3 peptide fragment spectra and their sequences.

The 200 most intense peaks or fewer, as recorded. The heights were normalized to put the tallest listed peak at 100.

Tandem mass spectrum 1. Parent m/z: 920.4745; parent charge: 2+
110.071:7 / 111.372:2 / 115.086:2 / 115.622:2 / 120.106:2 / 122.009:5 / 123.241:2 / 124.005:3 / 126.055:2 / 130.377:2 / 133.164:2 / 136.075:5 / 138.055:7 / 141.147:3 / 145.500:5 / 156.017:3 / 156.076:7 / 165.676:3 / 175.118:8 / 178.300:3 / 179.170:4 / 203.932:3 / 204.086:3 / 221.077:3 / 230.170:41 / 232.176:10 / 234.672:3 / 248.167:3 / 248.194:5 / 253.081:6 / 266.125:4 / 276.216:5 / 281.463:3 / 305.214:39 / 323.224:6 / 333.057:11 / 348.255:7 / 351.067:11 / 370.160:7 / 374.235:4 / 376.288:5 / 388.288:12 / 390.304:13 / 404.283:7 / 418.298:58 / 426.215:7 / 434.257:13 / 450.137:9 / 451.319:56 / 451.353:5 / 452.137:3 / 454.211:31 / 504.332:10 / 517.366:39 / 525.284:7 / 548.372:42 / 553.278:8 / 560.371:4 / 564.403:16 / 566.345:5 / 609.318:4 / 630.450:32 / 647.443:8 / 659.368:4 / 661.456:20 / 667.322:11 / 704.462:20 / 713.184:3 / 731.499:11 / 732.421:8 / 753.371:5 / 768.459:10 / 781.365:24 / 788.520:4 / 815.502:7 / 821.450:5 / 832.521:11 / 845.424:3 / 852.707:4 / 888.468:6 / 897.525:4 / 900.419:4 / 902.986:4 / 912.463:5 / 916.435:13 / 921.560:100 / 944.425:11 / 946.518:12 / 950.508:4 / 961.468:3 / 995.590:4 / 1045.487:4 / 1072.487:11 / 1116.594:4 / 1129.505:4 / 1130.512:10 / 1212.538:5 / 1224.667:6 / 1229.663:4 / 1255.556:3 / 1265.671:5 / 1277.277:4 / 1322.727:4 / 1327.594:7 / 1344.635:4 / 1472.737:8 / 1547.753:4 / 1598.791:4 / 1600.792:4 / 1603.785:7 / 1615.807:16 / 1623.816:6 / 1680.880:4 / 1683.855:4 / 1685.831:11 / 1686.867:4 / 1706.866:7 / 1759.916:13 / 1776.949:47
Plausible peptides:
1. [+304.2071]-C[+45.9877]VNNYQGM[+15.9949]LK[+304.2071] | strong, 90%
Fragment annotation: 136.08 [imm(Y)], 305.21 [cleaved tag], 426.22 [a1], 451.32 [y1], 454.21 [b1], 525.28 [a2], 553.28 [b2], 564.40 [y2], 647.44 [y3-CH4SO], 667.32 [b3], 704.46 [y4-CH4SO], 753.37 [a4], 768.46 [y4], 781.37 [b4], 832.52 [y5-CH4SO], 888.47 [precursor-CH4SO++], 916.44 [a5], 944.43 [b5], 995.59 [y6-CH4SO], 1072.49 [b6], 1129.51 [b7], 1212.54 [b8-CH4SO]

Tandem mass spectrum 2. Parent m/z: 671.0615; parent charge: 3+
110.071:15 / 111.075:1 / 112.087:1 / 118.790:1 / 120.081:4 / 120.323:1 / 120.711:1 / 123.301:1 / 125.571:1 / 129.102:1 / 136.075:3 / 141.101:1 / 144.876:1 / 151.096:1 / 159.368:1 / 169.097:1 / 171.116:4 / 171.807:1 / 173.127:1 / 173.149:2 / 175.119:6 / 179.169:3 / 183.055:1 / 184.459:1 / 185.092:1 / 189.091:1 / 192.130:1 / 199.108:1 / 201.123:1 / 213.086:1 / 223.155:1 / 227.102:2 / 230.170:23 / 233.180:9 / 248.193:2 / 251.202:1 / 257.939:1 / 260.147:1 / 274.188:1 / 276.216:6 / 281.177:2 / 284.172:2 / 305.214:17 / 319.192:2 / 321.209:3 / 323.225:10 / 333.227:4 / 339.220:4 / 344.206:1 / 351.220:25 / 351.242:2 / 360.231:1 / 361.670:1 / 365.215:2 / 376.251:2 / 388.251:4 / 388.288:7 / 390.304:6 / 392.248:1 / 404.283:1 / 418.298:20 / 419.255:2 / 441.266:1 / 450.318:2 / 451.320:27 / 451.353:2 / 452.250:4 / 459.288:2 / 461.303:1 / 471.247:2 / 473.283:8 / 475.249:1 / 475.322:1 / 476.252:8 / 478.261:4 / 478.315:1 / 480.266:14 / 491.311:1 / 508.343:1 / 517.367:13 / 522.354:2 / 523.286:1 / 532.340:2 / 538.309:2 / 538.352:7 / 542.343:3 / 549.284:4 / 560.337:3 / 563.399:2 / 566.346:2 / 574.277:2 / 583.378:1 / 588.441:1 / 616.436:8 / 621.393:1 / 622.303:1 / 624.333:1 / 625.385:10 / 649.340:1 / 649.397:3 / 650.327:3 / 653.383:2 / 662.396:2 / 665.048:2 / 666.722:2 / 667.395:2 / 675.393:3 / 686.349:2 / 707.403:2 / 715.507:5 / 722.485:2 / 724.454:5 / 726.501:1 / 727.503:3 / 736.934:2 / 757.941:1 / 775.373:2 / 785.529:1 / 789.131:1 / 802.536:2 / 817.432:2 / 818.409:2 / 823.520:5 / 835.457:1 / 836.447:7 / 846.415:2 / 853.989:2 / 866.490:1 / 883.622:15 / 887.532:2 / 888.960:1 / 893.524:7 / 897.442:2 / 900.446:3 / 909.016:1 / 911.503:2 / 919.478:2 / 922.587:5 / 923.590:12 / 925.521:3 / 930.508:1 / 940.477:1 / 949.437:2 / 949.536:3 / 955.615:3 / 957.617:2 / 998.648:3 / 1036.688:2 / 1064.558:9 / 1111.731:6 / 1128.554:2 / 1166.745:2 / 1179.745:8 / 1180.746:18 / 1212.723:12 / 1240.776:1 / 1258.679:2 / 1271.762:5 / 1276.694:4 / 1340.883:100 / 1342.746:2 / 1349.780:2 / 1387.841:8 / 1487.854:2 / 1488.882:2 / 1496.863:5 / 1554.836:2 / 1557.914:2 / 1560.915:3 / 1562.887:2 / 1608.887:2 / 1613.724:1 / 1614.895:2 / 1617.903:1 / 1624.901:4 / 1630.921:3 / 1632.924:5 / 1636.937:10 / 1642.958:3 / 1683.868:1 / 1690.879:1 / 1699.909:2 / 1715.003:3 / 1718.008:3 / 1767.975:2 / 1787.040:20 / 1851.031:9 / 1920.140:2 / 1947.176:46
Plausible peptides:
1. [TMTpro]-M[Oxidation]ATFEIDK[TMTpro]K[TMTpro] | strong, 90%
Error: -0.7 ppm
Fragment annotation: 120.08 [imm(F)], 305.21 [cleaved tag], 451.32 [y1], 452.25 [b1], 459.29 [b2-CH4SO], 491.31 [y3-NH3++], 523.29 [b2], 560.34 [b3-CH4SO], 624.33 [b3], 707.40 [b4-CH4SO], 836.45 [b5-CH4SO], 883.62 [y2], 900.45 [b5], 949.54 [b6-CH4SO], 998.65 [y3], 1064.56 [b7-CH4SO], 1111.73 [y4], 1128.55 [b7], 1240.78 [y5], 1387.84 [y6], 1488.88 [y7], 1496.86 [b8-CH4SO]

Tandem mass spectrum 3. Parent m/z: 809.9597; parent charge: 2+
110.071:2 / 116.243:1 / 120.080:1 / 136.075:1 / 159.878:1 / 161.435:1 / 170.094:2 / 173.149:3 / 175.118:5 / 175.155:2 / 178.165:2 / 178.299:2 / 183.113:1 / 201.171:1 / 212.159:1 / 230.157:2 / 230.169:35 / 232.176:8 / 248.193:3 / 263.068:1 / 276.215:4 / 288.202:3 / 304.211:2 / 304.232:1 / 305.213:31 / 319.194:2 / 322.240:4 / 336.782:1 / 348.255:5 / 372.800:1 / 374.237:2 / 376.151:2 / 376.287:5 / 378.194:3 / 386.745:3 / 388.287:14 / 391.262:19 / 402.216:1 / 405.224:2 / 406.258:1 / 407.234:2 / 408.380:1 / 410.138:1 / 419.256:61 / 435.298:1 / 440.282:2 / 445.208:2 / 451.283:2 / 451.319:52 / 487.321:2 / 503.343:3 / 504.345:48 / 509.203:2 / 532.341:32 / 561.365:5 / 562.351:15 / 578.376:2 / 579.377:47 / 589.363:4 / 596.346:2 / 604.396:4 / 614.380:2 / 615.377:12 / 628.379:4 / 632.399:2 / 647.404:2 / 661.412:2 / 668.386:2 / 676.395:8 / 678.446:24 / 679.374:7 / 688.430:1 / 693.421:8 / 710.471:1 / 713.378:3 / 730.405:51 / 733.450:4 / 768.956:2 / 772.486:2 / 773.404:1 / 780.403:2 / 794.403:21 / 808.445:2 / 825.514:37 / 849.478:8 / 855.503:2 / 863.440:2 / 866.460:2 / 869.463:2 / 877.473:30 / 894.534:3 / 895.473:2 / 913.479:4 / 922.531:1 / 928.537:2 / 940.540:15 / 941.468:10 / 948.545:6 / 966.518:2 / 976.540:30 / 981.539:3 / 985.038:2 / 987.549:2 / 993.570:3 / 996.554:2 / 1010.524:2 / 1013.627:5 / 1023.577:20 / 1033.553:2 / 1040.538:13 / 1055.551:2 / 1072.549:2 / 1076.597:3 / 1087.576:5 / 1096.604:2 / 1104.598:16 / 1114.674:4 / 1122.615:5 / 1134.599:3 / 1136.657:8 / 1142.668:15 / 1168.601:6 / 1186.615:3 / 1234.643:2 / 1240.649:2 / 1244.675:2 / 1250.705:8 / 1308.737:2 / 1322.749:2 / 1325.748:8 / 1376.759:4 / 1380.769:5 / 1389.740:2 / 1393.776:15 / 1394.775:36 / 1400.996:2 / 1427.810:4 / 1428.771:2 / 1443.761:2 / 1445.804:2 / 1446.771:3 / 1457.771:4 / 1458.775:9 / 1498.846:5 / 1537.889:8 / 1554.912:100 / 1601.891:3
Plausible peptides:
1. [TMTpro]-NIM[Oxidation]DFVQK[TMTpro] | very strong, 99%
Error: +0.2 ppm
Fragment annotation: 120.08 [imm(F)], 305.21 [cleaved tag], 376.15 [int IM[Oxidation]D], 391.26 [a1], 410.14 [int M[Oxidation]DF], 419.26 [b1], 451.32 [y1], 504.35 [a2], 509.20 [int M[Oxidation]DFV], 532.34 [b2], 561.37 [y2-H2O], 562.35 [y2-NH3], 579.38 [y2], 615.38 [b3-CH4SO], 661.41 [y3-NH3], 678.45 [y3], 679.37 [b3], 730.41 [b4-CH4SO], 794.40 [b4], 825.51 [y4], 877.47 [b5-CH4SO], 913.48 [a5], 922.53 [y5-H2O], 940.54 [y5], 941.47 [b5], 976.54 [b6-CH4SO], 1023.58 [y6-CH4SO], 1040.54 [b6], 1087.58 [y6], 1104.60 [b7-CH4SO], 1136.66 [y7-CH4SO], 1168.60 [b7]

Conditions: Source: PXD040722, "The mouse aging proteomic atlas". The biological material was derived from Mus musculus. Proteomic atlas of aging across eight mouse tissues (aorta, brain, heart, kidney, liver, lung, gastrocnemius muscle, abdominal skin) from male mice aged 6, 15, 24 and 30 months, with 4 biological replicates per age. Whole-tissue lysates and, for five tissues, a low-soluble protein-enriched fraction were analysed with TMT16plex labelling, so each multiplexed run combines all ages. Sample details: strain: C57BL/6J; genotype: wild type; mixed in run: ages 6, 15, 24 and 30 months. Digest: trypsin. Spectra from Orbitrap Fusion Lumos.